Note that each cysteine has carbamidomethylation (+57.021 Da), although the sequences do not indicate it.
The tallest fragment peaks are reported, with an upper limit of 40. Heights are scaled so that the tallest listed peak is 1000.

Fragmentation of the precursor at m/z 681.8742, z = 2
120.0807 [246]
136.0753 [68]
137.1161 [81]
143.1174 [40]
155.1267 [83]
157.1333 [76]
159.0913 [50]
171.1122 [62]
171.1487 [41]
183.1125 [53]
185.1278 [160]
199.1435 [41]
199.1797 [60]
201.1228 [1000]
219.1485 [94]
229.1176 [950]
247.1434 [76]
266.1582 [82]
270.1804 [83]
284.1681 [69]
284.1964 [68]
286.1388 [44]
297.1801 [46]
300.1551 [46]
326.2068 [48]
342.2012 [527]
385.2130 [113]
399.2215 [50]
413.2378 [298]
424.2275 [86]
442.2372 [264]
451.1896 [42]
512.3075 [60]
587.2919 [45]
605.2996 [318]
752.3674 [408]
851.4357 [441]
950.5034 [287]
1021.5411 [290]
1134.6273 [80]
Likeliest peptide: DLLAVVFYGTEK(+8.01) [0.99]
Modified residues: a heavy SILAC label on K12; Molecular formula: C58[13C]6H99N11[15N]2O19; Theoretical neutral mass: 1361.7322 Da; Mass error: +1.2 ppm; Share of listed intensity explained: 94%; Species: Homo sapiens; Observed mass: 1361.734 Da; Order not shown by the fragments: D1-L2
Peak annotations: imm F = 120.0807; imm Y = 136.0753; y1-H2O = 137.1161; internal-AV-CO = 143.1174; y1 = 155.1267; internal-LA-CO = 157.1333; internal-AV = 171.1122; internal-VV-CO = 171.1487; internal-LA = 185.1278; internal-VV = 199.1435; a2 = 201.1228; internal-VF-CO = 219.1485; b2 = 229.1176; internal-VF = 247.1434; y2-H2O = 266.1582; internal-AVV = 270.1804; y2 = 284.1681; internal-LAV = 284.1964; b3 = 342.2012; y3 = 385.2130; b4 = 413.2378; y4-H2O = 424.2275; y4 = 442.2372; b5 = 512.3075; y5-H2O = 587.2919; y5 = 605.2996; y6 = 752.3674; y7 = 851.4357; y8 = 950.5034; y9 = 1021.5411; y10 = 1134.6273

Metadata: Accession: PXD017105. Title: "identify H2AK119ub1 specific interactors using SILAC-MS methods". The sample under study is from Homo sapiens. Conditions of this sample: strain: HEK293T; material: nuclear extract pull-down; extract: mononucleosome pull-down, in-gel digest; bait: H2AK119ub1 mononucleosome and unmodified H2A mononucleosome mixed. Protease for the digest: trypsin. Which instrument and fragmentation? Q Exactive and HCD.